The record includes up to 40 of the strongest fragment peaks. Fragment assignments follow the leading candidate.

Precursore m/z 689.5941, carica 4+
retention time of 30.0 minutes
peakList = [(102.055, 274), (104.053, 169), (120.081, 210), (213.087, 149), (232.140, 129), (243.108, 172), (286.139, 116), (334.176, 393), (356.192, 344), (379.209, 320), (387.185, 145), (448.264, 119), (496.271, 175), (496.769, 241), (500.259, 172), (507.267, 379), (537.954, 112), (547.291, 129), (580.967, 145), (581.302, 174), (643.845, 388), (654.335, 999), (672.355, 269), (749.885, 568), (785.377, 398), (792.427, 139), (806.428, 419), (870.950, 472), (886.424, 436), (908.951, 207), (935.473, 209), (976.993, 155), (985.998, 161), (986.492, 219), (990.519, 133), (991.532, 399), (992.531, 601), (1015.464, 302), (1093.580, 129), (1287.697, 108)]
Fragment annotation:
654.335,y5
749.885,b13^2+
870.950,b15^2+
886.424,y7
806.428,b14^2+
785.377,y6
643.845,b11^2+
507.267,y4
379.209,y3
1015.464,y8
102.055,imm. E
986.492,b17^2+ M+1
120.081,imm. F
935.473,b16^2+
581.302,b15^3+ M+1
500.259,b13^3+
104.053,imm. M
985.998,b17^2+
976.993,b17-H2O^2+
213.087,int(DP)
580.967,b15^3+
232.140,y2
537.954,b14^3+
Leading candidate: RLEAYKKNPADPDLEETMFQFGR - 90%
Modified residues: none; Elemental formula: C122H187N33O38S; Precursor error: +1.4 ppm; Bonds covered: 10 of 22; Species: Akkermansia muciniphila; Measured neutral mass: 2754.347 Da

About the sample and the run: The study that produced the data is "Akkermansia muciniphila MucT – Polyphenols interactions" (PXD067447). Taxonomy: Akkermansia muciniphila ATCC BAA-835. The sample: strain: MucT (ATCC BAA-835); material: cells; medium: basal medium; treatment: vehicle control; time: 12 h. Digestion was done with trypsin. How were the spectra acquired? On Orbitrap Exploris 480, using HCD.